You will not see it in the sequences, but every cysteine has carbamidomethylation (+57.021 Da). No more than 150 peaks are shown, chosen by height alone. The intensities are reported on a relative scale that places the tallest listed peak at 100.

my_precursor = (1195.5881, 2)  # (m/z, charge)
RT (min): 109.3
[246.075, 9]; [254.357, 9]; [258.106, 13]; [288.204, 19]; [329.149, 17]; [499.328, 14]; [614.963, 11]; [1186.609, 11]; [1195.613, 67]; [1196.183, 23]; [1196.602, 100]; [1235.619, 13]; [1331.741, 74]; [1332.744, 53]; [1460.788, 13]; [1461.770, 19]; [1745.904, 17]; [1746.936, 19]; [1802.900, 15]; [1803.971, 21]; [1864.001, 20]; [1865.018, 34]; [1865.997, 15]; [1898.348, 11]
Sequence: QEAASTGPGMEPETTATTILASVK - 90%
Formula: C100H168N26O39S
Calculated mass: 2389.1683 Da
Bond coverage: 6 of 23
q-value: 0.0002
Source protein: Plakophilin-4 (PKP4, Q99569)
Location: 19-42
Precursor neutral mass: 2389.162 Da
Order not fixed by the main ion series: Q1-E2, A4-T6, P8-M10, P12-K24
Ions assigned:
ion	m/z
b2	258.106
b3	329.149
y5-H2O	499.328
precursor-H2O^2	1186.609
y13	1331.741
y13 isotope	1332.744
y14	1460.788
y17	1745.904
y18	1802.900

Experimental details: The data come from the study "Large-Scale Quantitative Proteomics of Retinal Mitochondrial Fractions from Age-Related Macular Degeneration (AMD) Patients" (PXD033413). The specimen is from Homo sapiens. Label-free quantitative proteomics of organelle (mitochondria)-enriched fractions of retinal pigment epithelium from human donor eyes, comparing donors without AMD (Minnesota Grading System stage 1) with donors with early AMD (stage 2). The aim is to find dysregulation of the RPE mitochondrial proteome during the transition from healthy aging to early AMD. Sample conditions: material: retinal pigment epithelium, organelle-enriched fraction; clinical group: no AMD (Minnesota Grading System stage 1). The proteins were cleaved with trypsin. Spectra from Orbitrap Fusion Lumos.